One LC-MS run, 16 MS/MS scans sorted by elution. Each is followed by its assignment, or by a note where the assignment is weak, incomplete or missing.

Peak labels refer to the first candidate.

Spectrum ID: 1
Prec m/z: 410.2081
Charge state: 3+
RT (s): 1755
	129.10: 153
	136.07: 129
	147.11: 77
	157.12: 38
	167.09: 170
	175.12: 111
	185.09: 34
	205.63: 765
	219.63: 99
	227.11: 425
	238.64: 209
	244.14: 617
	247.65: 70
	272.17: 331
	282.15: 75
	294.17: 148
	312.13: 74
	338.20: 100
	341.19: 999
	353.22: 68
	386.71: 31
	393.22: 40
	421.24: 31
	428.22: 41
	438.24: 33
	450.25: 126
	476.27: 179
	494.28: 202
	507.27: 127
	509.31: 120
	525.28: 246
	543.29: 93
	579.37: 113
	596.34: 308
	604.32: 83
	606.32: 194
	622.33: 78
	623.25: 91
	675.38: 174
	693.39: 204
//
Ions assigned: [(147.11, "y1 +K"), (244.14, "b2 +SR"), (341.19, "b3 +P"), (438.24, "b4 +P"), (219.63, "b4²⁺"), (622.33, "b6 +PS"), (129.10, "y1-H2O"), (509.31, "y5-H3PO4"), (596.34, "y6-H3PO4"), (693.39, "y7-H3PO4"), (227.11, "b2-NH3"), (604.32, "b6-H2O"), (185.09, "int(PS)")]
Likeliest peptide: SRPPPSVS[+79.9663]PPK (confidence 98%)

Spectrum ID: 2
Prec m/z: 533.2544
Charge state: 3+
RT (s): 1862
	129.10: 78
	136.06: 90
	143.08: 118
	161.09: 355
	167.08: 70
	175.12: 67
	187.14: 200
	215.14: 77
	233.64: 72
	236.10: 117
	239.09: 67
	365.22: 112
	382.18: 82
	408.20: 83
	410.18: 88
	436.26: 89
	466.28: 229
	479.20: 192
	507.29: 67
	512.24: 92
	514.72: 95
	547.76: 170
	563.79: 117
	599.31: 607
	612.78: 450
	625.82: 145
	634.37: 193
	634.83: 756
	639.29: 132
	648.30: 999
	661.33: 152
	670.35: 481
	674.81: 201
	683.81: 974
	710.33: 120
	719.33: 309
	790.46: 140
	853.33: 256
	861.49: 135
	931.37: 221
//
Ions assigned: [(161.09, "y2 +AA"), (410.18, "b4"), (931.37, "b8"), (514.72, "b9²⁺ +P"), (612.78, "b11²⁺ +PV"), (648.30, "b12²⁺ +A"), (683.81, "b13²⁺ +A"), (719.33, "b14²⁺ +A"), (143.08, "y2-H2O"), (479.20, "b5-H3PO4"), (563.79, "b11-H3PO4²⁺"), (599.31, "b12-H3PO4²⁺"), (639.29, "b12-H2O²⁺"), (634.83, "b13-H3PO4²⁺"), (674.81, "b13-H2O²⁺"), (670.35, "b14-H3PO4²⁺"), (710.33, "b14-H2O²⁺"), (382.18, "a4"), (365.22, "int(PPVA)"), (507.29, "int(PPVAAA)")]
Likeliest peptide: GSQHS[+79.9663]PTRPPVAAAAA (confidence 95%)

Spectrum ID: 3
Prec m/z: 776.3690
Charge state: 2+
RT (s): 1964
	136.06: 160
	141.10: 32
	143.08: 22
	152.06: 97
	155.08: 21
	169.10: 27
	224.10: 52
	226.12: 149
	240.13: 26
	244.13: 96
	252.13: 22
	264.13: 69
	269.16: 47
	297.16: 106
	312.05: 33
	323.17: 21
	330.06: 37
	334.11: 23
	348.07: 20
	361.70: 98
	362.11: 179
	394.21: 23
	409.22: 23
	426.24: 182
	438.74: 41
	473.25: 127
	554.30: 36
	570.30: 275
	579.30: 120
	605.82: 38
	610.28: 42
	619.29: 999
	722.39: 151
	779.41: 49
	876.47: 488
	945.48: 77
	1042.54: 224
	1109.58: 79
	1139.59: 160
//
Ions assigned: [(426.24, "y4"), (554.30, "y5 +Q"), (722.39, "y7 +PA"), (779.41, "y8 +G"), (876.47, "y9 +P"), (438.74, "y9²⁺"), (619.29, "y12²⁺ +PPS[+79.9663]"), (143.08, "b2 +AA"), (244.13, "b3 +T"), (409.22, "y4-NH3"), (945.48, "y10-H3PO4"), (473.25, "y10-H3PO4²⁺"), (1042.54, "y11-H3PO4"), (1139.59, "y12-H3PO4"), (570.30, "y12-H3PO4²⁺"), (610.28, "y12-H2O²⁺"), (605.82, "y13-H3PO4²⁺"), (226.12, "b3-H2O"), (297.16, "b4-H2O"), (394.21, "b5-H2O"), (141.10, "int(AP-CO)"), (155.08, "int(PG)"), (169.10, "int(AP)"), (252.13, "int(PGP)"), (323.17, "int(PGPA)"), (362.11, "int(PPS[+79.9663])")]
Likeliest peptide: AATAPPS[+79.9663]PGPAQPGPR (confidence 99%)

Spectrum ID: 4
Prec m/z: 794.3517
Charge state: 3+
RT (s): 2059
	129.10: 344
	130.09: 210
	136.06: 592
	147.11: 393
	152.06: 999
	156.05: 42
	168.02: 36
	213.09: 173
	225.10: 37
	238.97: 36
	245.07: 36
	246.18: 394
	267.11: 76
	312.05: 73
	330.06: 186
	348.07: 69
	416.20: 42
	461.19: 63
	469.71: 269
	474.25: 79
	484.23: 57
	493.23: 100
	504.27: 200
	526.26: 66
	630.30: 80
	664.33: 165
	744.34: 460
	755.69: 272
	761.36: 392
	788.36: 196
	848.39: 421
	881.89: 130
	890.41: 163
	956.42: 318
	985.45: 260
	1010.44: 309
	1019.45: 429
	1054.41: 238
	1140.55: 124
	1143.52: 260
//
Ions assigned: [(147.11, "y1 +K"), (246.18, "y2 +V"), (504.27, "y4 +EE"), (761.36, "y7 +AAD"), (848.39, "y8 +S"), (985.45, "y9 +H"), (493.23, "y9²⁺"), (1143.52, "y11 +GT"), (664.33, "y13²⁺ +LA"), (474.25, "b4"), (1054.41, "b9"), (881.89, "b17²⁺"), (129.10, "y1-H2O"), (130.09, "y1-NH3"), (484.23, "y9-H2O²⁺"), (630.30, "b6-H3PO4"), (744.34, "b7-H3PO4"), (461.19, "b8-H2O²⁺"), (956.42, "b9-H3PO4"), (1140.55, "b11-H3PO4"), (890.41, "b18-H3PO4²⁺"), (1019.45, "b20-H3PO4²⁺"), (788.36, "prec-H2O³⁺"), (213.09, "int(PD)"), (225.10, "int(HS)")]
Likeliest peptide: RVMSSS[+79.9663]NPDLAGTHSAADEEVK (confidence 55%) or RVMSS[+79.9663]SNPDLAGTHSAADEEVK (confidence 40%)
The peaks do not settle the modification site.

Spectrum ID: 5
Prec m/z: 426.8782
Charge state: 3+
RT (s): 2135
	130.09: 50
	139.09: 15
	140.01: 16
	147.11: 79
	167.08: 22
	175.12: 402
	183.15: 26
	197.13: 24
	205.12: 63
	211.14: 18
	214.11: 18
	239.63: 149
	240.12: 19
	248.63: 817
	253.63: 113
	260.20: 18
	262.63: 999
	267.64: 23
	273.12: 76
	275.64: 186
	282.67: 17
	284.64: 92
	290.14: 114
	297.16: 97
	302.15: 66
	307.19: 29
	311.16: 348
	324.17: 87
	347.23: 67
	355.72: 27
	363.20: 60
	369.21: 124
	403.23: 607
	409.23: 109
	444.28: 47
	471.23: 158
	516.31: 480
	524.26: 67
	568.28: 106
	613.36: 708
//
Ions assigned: [(175.12, "y1 +R"), (290.14, "y2 +D"), (403.23, "y3 +L"), (516.31, "y4 +L"), (613.36, "y5 +P"), (307.19, "y5²⁺"), (273.12, "y2-NH3"), (471.23, "b5-H3PO4"), (568.28, "b6-H3PO4"), (284.64, "b6-H3PO4²⁺"), (183.15, "int(PL-CO)"), (211.14, "int(PL)")]
Likeliest peptide: SGRTS[+79.9663]PPLLDR (confidence 75%) or SGRT[+79.9663]SPPLLDR (confidence 15%) or S[+79.9663]GRTSPPLLDR (confidence 10%)
The peaks do not settle the modification site.

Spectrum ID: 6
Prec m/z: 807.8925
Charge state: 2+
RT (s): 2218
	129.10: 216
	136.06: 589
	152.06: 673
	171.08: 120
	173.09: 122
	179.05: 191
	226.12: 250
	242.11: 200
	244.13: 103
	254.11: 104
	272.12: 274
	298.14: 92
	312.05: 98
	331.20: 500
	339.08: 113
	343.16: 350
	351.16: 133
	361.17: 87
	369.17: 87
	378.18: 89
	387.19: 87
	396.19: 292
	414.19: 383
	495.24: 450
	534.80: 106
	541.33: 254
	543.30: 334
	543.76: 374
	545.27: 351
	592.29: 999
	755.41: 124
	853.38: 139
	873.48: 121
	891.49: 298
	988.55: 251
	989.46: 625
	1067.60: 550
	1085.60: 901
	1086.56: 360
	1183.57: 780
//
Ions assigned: [(331.20, "y3 +PSK"), (541.33, "y5 +PL"), (989.46, "y9"), (495.24, "y9²⁺"), (543.76, "y10²⁺ +P"), (1183.57, "y11 +P"), (592.29, "y11²⁺"), (361.17, "b4"), (129.10, "y1-H2O"), (891.49, "y9-H3PO4"), (988.55, "y10-H3PO4"), (1085.60, "y11-H3PO4"), (543.30, "y11-H3PO4²⁺"), (171.08, "b2-H2O"), (272.12, "b3-H2O"), (343.16, "b4-H2O"), (414.19, "b5-H2O"), (173.09, "int(TA)"), (226.12, "int(TAA-H2O)"), (244.13, "int(TAA)")]
Likeliest peptide: TSTAAPPPPSS[+79.9663]PLPSK (confidence 70%) or TSTAAPPPPS[+79.9663]SPLPSK (confidence 20%)
The peaks do not settle the modification site.

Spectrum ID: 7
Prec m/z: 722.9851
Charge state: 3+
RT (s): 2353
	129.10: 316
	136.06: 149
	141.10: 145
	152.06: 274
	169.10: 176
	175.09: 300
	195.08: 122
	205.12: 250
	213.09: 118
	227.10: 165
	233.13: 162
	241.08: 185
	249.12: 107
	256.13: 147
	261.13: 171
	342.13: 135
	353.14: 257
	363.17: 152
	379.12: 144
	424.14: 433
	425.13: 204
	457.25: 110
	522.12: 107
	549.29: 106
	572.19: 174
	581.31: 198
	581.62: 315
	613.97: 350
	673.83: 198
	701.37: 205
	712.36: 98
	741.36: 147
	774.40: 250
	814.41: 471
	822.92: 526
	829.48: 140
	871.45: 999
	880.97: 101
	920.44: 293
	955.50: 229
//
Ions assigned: [(205.12, "y2 +SV"), (701.37, "y7"), (829.48, "y8 +K"), (814.41, "y15²⁺"), (581.62, "y16³⁺ +D"), (241.08, "b2-NH3"), (522.12, "b4-H2O")]
Likeliest peptide: QES[+79.9663]DPEDDDVKKPALQSSV (confidence 60%)

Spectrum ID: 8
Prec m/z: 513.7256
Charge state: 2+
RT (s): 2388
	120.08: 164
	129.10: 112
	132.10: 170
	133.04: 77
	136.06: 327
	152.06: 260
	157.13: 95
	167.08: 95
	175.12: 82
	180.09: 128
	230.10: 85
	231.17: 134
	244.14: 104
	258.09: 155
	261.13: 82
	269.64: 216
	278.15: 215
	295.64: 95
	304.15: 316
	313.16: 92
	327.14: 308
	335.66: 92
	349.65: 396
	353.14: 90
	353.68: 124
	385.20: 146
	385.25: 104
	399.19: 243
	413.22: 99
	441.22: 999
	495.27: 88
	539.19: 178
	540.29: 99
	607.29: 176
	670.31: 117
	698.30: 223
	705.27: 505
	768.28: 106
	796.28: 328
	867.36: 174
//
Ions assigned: [(132.10, "y1 +L"), (231.17, "y2 +V"), (244.14, "b2 +SR"), (539.19, "b4 +S[+79.9663]Q"), (796.28, "b6 +PC[+57.0215]"), (313.16, "b3-H3PO4"), (441.22, "b4-H3PO4"), (269.64, "b5-H3PO4²⁺"), (698.30, "b6-H3PO4"), (349.65, "b6-H3PO4²⁺"), (399.19, "b7-H3PO4²⁺"), (768.28, "a6"), (230.10, "int(PC[+57.0215]-CO)"), (258.09, "int(PC[+57.0215])"), (133.04, "imm C(cam)")]
Likeliest peptide: SRS[+79.9663]QPC[+57.0215]VL (confidence 85%) or S[+79.9663]RSQPC[+57.0215]VL (confidence 10%)
The peaks do not settle the modification site.

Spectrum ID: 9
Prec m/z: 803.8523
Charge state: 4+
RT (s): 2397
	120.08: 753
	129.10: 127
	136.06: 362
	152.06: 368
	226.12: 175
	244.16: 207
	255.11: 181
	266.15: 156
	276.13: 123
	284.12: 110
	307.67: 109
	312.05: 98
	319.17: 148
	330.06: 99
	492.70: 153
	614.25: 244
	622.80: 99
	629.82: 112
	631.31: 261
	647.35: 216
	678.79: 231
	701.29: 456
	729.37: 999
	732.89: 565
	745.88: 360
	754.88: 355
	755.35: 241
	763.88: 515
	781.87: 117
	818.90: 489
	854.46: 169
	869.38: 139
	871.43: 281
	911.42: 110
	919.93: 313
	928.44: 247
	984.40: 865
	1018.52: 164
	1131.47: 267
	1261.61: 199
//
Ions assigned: [(319.17, "y3 +SGR"), (647.35, "y6 +SQL"), (1018.52, "y9 +QDK"), (1261.61, "y11 +QD"), (631.31, "y11²⁺"), (729.37, "y13²⁺ +PV"), (614.25, "b5"), (701.29, "b6 +S"), (869.38, "b8 +PA"), (984.40, "b9 +D"), (492.70, "b9²⁺"), (1131.47, "b10 +F"), (622.80, "y11-NH3²⁺"), (763.88, "y14-H3PO4²⁺"), (871.43, "y16-H3PO4²⁺"), (911.42, "y16-H2O²⁺"), (928.44, "y17-H3PO4²⁺"), (276.13, "int(FQ)"), (284.12, "int(PAD)"), (120.08, "imm F")]
Likeliest peptide: AFEHESPADFQNSQS[+79.9663]PVQDQDKSQLSGR (confidence 85%)

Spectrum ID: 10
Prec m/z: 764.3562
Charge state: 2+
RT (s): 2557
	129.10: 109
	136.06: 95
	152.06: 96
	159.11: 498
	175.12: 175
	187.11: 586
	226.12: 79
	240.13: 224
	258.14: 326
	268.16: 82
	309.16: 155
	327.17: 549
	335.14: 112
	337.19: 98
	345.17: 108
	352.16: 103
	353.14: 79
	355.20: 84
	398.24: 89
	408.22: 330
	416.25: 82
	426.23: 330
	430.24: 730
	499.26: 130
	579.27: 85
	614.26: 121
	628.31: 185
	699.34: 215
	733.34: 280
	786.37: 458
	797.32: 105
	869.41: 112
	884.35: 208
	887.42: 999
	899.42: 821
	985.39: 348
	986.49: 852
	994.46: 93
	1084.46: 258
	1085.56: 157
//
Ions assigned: [(175.12, "y1 +R"), (430.24, "y4 +PAS"), (797.32, "y7 +AES[+79.9663]"), (884.35, "y8 +S"), (985.39, "y9 +T"), (1084.46, "y10 +V"), (187.11, "b2 +SV"), (258.14, "b3 +A"), (345.17, "b4 +S"), (499.26, "y5-H3PO4"), (628.31, "y6-H3PO4"), (699.34, "y7-H3PO4"), (786.37, "y8-H3PO4"), (887.42, "y9-H3PO4"), (986.49, "y10-H3PO4"), (1085.56, "y11-H3PO4"), (240.13, "b3-H2O"), (327.17, "b4-H2O"), (426.23, "b5-H2O"), (159.11, "a2")]
Likeliest peptide: SVASVVTSAES[+79.9663]PASR (confidence 99%)

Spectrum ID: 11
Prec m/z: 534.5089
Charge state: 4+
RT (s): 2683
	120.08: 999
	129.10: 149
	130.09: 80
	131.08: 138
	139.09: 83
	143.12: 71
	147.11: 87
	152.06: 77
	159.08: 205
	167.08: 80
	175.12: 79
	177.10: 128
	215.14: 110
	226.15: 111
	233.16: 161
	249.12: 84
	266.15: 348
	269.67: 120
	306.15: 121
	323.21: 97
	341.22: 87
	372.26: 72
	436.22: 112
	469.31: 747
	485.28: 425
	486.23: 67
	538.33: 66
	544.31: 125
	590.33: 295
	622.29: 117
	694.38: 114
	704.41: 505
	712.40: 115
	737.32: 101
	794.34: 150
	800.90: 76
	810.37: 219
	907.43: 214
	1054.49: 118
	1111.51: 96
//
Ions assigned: [(147.11, "y1 +K"), (372.26, "y3 +PK"), (469.31, "y4 +P"), (810.37, "y7 +SSS[+79.9663]"), (159.08, "b2 +TG"), (306.15, "b3 +F"), (129.10, "y1-H2O"), (130.09, "y1-NH3"), (538.33, "y5-H3PO4"), (269.67, "y5-H3PO4²⁺"), (712.40, "y7-H3PO4"), (131.08, "a2"), (226.15, "int(PK)"), (323.21, "int(PPK)"), (120.08, "imm F")]
Likeliest peptide: TGFLGEHGQLDGLSSS[+79.9663]PPKK (confidence 85%)

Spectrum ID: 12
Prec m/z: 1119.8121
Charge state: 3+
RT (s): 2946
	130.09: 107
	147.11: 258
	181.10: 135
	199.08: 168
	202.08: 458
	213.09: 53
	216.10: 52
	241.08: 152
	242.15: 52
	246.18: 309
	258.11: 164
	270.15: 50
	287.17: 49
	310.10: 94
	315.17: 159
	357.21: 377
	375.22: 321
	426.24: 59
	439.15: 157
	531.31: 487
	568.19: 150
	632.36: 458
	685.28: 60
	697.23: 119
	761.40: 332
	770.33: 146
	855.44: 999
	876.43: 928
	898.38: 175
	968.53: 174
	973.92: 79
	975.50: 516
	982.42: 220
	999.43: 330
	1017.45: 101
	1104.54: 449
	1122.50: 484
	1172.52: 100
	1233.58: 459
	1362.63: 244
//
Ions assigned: [(147.11, "y1 +K"), (246.18, "y2 +V"), (375.22, "y3 +E"), (531.31, "y5 +GV"), (632.36, "y6 +T"), (761.40, "y7 +E"), (876.43, "y8 +D"), (975.50, "y9 +V"), (1104.54, "y10 +E"), (1233.58, "y11 +E"), (1362.63, "y12 +E"), (202.08, "b2 +SN"), (315.17, "b3 +I"), (130.09, "y1-NH3"), (357.21, "y3-H2O"), (973.92, "y17-H3PO4²⁺"), (1122.50, "y20-H3PO4²⁺"), (770.33, "b7-NH3"), (999.43, "b9-NH3"), (287.17, "a3"), (216.10, "int(NT)"), (242.15, "int(IQ)"), (258.11, "int(QE)"), (426.24, "int(PTVQ)")]
Likeliest peptide: SNIQENTQTPTVQEES[+79.9663]EEEEVDETGVEVK (confidence 80%) or SNIQENTQTPT[+79.9663]VQEESEEEEVDETGVEVK (confidence 20%)
The peaks do not settle the modification site.

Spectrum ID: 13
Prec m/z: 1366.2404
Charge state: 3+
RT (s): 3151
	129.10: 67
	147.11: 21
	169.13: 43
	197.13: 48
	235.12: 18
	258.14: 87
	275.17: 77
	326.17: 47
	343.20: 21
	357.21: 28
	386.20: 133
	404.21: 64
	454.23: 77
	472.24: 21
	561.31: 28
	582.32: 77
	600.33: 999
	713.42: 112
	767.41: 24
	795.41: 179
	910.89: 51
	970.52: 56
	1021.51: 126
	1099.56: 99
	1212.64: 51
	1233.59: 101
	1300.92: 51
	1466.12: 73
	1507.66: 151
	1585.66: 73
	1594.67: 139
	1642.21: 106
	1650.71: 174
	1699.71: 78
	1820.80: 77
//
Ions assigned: [(147.11, "y1 +K"), (275.17, "y2 +Q"), (404.21, "y3 +E"), (600.33, "y5 +PV"), (713.42, "y6 +I"), (970.52, "y8 +QE"), (1099.56, "y9 +E"), (1212.64, "y10 +I"), (357.21, "b3 +LKN[+0.9840]"), (561.31, "b5 +GF"), (795.41, "b7 +PH"), (1021.51, "b9 +PE"), (1233.59, "b11 +PD"), (1507.66, "b13 +C[+57.0215]N"), (129.10, "y1-H2O"), (258.14, "y2-NH3"), (386.20, "y3-H2O"), (582.32, "y5-H2O"), (767.41, "a7"), (169.13, "int(PV-CO)"), (197.13, "int(PV)"), (235.12, "int(PH)"), (326.17, "int(PVE)"), (454.23, "int(PVEQ)")]
Likeliest peptide: LKN[+0.9840]GFPHPEPDC[+57.0215]NPS[+79.9663]EAAS[+79.9663]EESNSEIEQEIPVEQK (confidence 90%)

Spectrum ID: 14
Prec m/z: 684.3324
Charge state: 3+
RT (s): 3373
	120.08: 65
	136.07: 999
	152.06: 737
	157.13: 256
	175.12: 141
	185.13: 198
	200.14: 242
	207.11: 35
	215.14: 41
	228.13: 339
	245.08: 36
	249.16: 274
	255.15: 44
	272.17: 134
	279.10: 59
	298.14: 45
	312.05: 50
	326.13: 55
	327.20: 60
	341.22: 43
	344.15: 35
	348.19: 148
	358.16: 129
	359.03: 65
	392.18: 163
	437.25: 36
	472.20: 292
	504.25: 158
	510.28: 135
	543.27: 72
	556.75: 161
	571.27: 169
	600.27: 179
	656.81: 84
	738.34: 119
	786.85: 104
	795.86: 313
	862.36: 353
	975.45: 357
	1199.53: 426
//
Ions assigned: [(175.12, "y1 +R"), (504.25, "y4 +NNT"), (862.36, "y7 +NED"), (975.45, "y8 +L"), (556.75, "y9²⁺ +H"), (1199.53, "y10 +S"), (600.27, "y10²⁺"), (656.81, "y11²⁺ +L"), (738.34, "y12²⁺ +Y"), (795.86, "y13²⁺ +D"), (185.13, "b2 +LA"), (348.19, "b3 +Y"), (786.85, "y13-H2O²⁺"), (157.13, "a2"), (200.14, "int(LN-CO)"), (228.13, "int(LN)"), (245.08, "int(ED)"), (279.10, "int(DY)"), (392.18, "int(YID)"), (472.20, "int(LNED)"), (136.07, "imm Y")]
Likeliest peptide: LAYIDYLSHLNEDNNTR (confidence 99%)

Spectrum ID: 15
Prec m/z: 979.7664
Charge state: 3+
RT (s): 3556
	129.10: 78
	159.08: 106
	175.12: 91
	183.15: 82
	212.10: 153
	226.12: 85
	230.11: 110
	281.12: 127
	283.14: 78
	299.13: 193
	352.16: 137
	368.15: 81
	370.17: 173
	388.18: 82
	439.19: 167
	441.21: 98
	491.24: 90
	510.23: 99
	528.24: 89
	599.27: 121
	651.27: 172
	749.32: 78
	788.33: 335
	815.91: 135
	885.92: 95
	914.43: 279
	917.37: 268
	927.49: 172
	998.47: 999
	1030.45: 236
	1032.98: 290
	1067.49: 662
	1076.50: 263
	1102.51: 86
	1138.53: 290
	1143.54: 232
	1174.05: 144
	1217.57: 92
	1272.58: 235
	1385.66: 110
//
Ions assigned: [(175.12, "y1 +R"), (491.24, "y4 +GVC[+57.0215]"), (651.27, "y5 +C[+57.0215]"), (788.33, "y6 +H"), (917.37, "y7 +E"), (1030.45, "y8 +L"), (1143.54, "y9 +L"), (1272.58, "y10 +E"), (1385.66, "y11 +L"), (885.92, "y16²⁺"), (914.43, "y17²⁺ +G"), (998.47, "y19²⁺ +PA"), (159.08, "b2 +AS"), (230.11, "b3 +A"), (388.18, "b5 +SA"), (1032.98, "y20-H3PO4²⁺"), (1076.50, "y21-H3PO4²⁺"), (212.10, "b3-H2O"), (299.13, "b4-H2O"), (370.17, "b5-H2O"), (528.24, "b7-H2O"), (599.27, "b8-H2O"), (226.12, "int(PAG)"), (283.14, "int(PAGG)")]
Likeliest peptide: ASASASAAASS[+79.9663]PAGGGAEALELLEHC[+57.0215]GVC[+57.0215]R (confidence 95%)

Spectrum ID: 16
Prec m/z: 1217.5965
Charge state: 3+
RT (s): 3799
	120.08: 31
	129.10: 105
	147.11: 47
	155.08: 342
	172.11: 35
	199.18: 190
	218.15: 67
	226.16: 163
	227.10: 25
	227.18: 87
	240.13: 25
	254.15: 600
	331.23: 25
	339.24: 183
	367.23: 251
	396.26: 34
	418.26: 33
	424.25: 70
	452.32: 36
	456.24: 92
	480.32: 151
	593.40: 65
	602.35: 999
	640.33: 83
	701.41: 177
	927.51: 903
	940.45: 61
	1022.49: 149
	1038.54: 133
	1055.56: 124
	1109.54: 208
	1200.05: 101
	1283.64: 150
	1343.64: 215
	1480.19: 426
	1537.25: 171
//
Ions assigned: [(147.11, "y1 +K"), (218.15, "y2 +A"), (331.23, "y3 +L"), (418.26, "y4 +S"), (602.35, "y6 +PS"), (701.41, "y7 +V"), (927.51, "y9 +PE"), (1055.56, "y10 +Q"), (227.18, "b2 +IL"), (480.32, "b5 +PGV"), (593.40, "b6 +L"), (129.10, "y1-H2O"), (1038.54, "y10-NH3"), (1022.49, "y18-H3PO4²⁺"), (1537.25, "y28-H3PO4²⁺"), (199.18, "a2"), (452.32, "a5"), (155.08, "int(PG)"), (227.10, "int(PE)"), (254.15, "int(PGV)"), (367.23, "int(LPGV)"), (424.25, "int(PGVLG)"), (456.24, "int(PSSLA)"), (120.08, "imm F")]
Likeliest peptide: ILPGVLGSETLSNEVFQES[+79.9663]EEEKQPEVPSSLAK (confidence 65%) or ILPGVLGS[+79.9663]ETLSNEVFQESEEEKQPEVPSSLAK (confidence 10%) or ILPGVLGSETLS[+79.9663]NEVFQESEEEKQPEVPSSLAK (confidence 10%)
The peaks do not settle the modification site.

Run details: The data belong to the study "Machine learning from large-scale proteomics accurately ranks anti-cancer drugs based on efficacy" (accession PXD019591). Taxonomy: Homo sapiens. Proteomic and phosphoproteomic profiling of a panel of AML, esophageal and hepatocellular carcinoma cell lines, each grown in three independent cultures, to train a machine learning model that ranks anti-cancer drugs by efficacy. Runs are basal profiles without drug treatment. Cleavage enzyme: trypsin. These spectra were measured on Q Exactive Plus.